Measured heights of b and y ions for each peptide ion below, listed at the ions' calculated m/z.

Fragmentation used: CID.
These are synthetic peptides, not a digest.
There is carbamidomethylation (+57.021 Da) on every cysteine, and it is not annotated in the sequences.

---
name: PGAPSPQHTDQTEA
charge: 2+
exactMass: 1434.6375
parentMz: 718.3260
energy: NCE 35
mz: [226.119, 320.145, 323.171, 401.172, 410.203, 448.204, 465.202, 494.728, 557.244, 558.757, 563.231, 605.770, 609.281, 635.315, 641.289, 664.278, 669.800, 673.802, 772.374, 801.337, 873.421, 988.448, 1026.449, 1116.507, 1210.533, 1217.555, 1281.571, 1338.592]
i: [50, 20, 20, 20, 120, 40, 20, 50, 40, 110, 60, 370, 160, 250, 70, 70, 140, 999, 240, 170, 150, 150, 200, 70, 60, 10, 10, 30]
ion: ["b3+", "y3+", "b4+", "y7++", "b5+", "y4+", "y8++", "b10++", "y10++", "b11++", "y5+", "y11++", "b12++", "b7+", "y12++", "y6+", "y13++", "b13++", "b8+", "y7+", "b9+", "b10+", "y9+", "b11+", "y11+", "b12+", "y12+", "y13+"]

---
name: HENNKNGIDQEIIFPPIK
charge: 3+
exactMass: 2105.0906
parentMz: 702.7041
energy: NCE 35
mz: [267.109, 301.189, 312.148, 357.250, 369.170, 381.152, 397.681, 414.273, 454.302, 478.794, 495.195, 511.736, 542.824, 575.765, 600.337, 601.371, 623.290, 640.287, 656.879, 685.390, 696.829, 714.455, 737.333, 742.411, 753.371, 794.354, 806.459, 826.905, 827.539, 863.480, 875.431, 907.438, 920.502, 923.958, 956.582, 980.500, 985.023, 1022.465, 1084.640, 1150.524, 1199.667, 1652.803]
i: [86, 17, 17, 69, 17, 52, 17, 34, 586, 69, 121, 396, 86, 155, 86, 344, 155, 379, 190, 999, 310, 310, 103, 34, 241, 86, 155, 379, 637, 69, 69, 155, 293, 138, 172, 207, 293, 52, 190, 52, 207, 17]
ion: ["b2+", "y5++", "b5++", "y3+", "b6++", "b3+", "b7++", "y7++", "y4+", "y8++", "b4+", "b9++", "y9++", "b10++", "y10++", "y5+", "b5+", "b11++", "y11++", "y12++", "b12++", "y6+", "b6+", "y13++", "b13++", "b7+", "y14++", "b14++", "y7+", "y15++", "b15++", "b8+", "y16++", "b16++", "y8+", "b17++", "y17++", "b9+", "y9+", "b10+", "y10+", "b14+"]

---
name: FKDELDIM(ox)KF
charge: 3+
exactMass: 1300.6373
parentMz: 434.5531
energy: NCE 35
mz: [166.086, 221.112, 260.624, 276.171, 277.654, 294.181, 317.166, 335.167, 374.679, 391.198, 391.709, 441.217, 456.231, 504.739, 513.744, 520.240, 554.301, 568.786, 577.792, 633.324, 669.328, 748.351, 782.412, 861.435, 1008.471]
i: [200, 30, 20, 210, 440, 460, 739, 679, 999, 60, 80, 689, 30, 100, 100, 280, 859, 370, 200, 360, 869, 440, 10, 30, 30]
ion: ["y1+", "y3++", "b4++", "b2+", "y4++", "y2+", "b5++", "y5++", "b6++", "b3+", "y6++", "y3+", "y7++", "b8++", "y8++", "b4+", "y4+", "b9++", "y9++", "b5+", "y5+", "b6+", "y6+", "b7+", "b8+"]

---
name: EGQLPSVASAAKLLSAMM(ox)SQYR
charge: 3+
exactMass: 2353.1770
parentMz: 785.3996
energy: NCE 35
mz: [315.130, 338.182, 428.214, 466.241, 495.213, 553.273, 608.297, 626.848, 672.344, 683.390, 700.308, 707.863, 711.367, 726.906, 743.381, 762.425, 822.416, 831.349, 869.436, 871.950, 901.463, 902.386, 915.466, 940.473, 944.979, 963.992, 989.418, 1009.008, 1011.511, 1020.534, 1084.564, 1090.540, 1102.502, 1113.074]
i: [30, 10, 30, 20, 20, 50, 20, 20, 80, 40, 60, 30, 30, 30, 40, 40, 90, 60, 20, 30, 20, 50, 40, 10, 10, 999, 100, 20, 20, 130, 20, 30, 10, 20]
ion: ["b3+", "y2+", "b4+", "y3+", "y8++", "y4+", "y10++", "b13++", "y11++", "b14++", "y5+", "y12++", "b7+", "b15++", "y13++", "b16++", "y15++", "y6+", "b9+", "y16++", "b18++", "y7+", "y17++", "b10+", "b19++", "y18++", "y8+", "b20++", "b11+", "y19++", "y20++", "b21++", "y9+", "y21++"]

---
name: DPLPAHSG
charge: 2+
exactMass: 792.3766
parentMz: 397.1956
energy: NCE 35
mz: [213.087, 234.614, 291.156, 300.130, 316.164, 326.171, 339.682, 359.680, 371.167, 423.224, 468.220, 494.261, 581.304, 631.320]
i: [90, 30, 250, 20, 10, 509, 60, 50, 50, 10, 999, 10, 150, 20]
ion: ["b2+", "y5++", "y6++", "y3+", "b6++", "b3+", "y7++", "b7++", "y4+", "b4+", "y5+", "b5+", "y6+", "b6+"]

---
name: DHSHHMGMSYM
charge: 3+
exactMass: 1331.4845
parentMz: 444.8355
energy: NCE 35
mz: [150.058, 313.122, 428.661, 467.176, 510.692, 592.224]
i: [170, 30, 80, 50, 120, 999]
ion: ["y1+", "y2+", "y7++", "b8++", "b9++", "b10++"]

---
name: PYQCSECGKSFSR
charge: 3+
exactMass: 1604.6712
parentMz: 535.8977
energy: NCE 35
mz: [175.119, 261.123, 262.151, 312.677, 341.188, 389.182, 409.219, 421.203, 485.724, 496.251, 529.240, 549.213, 555.721, 599.237, 609.255, 624.346, 673.285, 681.368, 716.287, 754.816, 765.287, 841.398, 925.318, 1057.473]
i: [22, 176, 77, 33, 66, 121, 55, 220, 55, 165, 351, 22, 44, 11, 494, 22, 999, 55, 22, 758, 55, 33, 55, 11]
ion: ["y1+", "b2+", "y2+", "y5++", "y6++", "b3+", "y3+", "y7++", "y8++", "y4+", "y9++", "b4+", "b9++", "b10++", "y10++", "y5+", "y11++", "y6+", "b12++", "y12++", "b6+", "y7+", "b7+", "y9+"]

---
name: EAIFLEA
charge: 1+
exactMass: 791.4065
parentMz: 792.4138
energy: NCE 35
mz: [314.171, 332.182, 461.239, 479.250, 574.324, 592.334, 703.366]
i: [50, 40, 260, 110, 549, 60, 999]
ion: ["b3+", "y3+", "b4+", "y4+", "b5+", "y5+", "b6+"]

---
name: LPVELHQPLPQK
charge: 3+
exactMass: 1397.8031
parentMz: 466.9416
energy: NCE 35
mz: [211.144, 291.684, 345.203, 372.224, 409.232, 424.243, 439.255, 457.758, 480.785, 514.300, 545.306, 582.361, 594.840, 626.856, 643.367, 689.398, 710.420, 817.457]
i: [89, 67, 44, 178, 577, 244, 89, 89, 133, 67, 155, 488, 999, 44, 755, 178, 22, 44]
ion: ["b2+", "y5++", "b6++", "y3+", "b7++", "y7++", "b4+", "b8++", "y8++", "b9++", "y9++", "y5+", "y10++", "b11++", "y11++", "b6+", "y6+", "b7+"]

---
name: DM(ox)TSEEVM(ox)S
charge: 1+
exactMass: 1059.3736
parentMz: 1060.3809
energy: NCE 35
mz: [352.154, 364.117, 481.196, 580.192, 610.239, 697.271, 709.234, 798.319, 808.303, 945.354, 955.338]
i: [30, 20, 50, 30, 80, 90, 320, 140, 999, 50, 989]
ion: ["y3+", "b3+", "y4+", "b5+", "y5+", "y6+", "b6+", "y7+", "b7+", "y8+", "b8+"]

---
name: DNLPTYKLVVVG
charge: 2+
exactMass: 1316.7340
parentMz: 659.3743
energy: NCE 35
mz: [230.077, 274.176, 343.161, 440.214, 488.297, 522.790, 544.839, 572.324, 614.424, 621.858, 704.325, 945.504, 975.587, 1044.572, 1143.641]
i: [30, 20, 40, 20, 20, 40, 30, 539, 20, 999, 20, 10, 130, 110, 230]
ion: ["b2+", "y3+", "b3+", "b4+", "y9++", "b9++", "y10++", "b10++", "y6+", "b11++", "b6+", "b8+", "y9+", "b9+", "b10+"]

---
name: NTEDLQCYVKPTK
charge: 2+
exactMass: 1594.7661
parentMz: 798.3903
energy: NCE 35
mz: [248.160, 345.213, 460.167, 473.308, 568.810, 572.377, 573.251, 626.324, 674.814, 690.845, 701.310, 725.338, 735.440, 741.369, 861.341, 895.471, 1023.529, 1024.404, 1123.472, 1136.613, 1251.567, 1348.620, 1380.683, 1449.668]
i: [22, 999, 195, 608, 174, 152, 130, 261, 87, 369, 109, 43, 239, 304, 109, 608, 326, 282, 478, 391, 543, 22, 152, 109]
ion: ["y2+", "y3+", "b4+", "y4+", "y9++", "y5+", "b5+", "y10++", "b11++", "y11++", "b6+", "b12++", "y6+", "y12++", "b7+", "y7+", "y8+", "b8+", "b9+", "y9+", "b10+", "b11+", "y11+", "b12+"]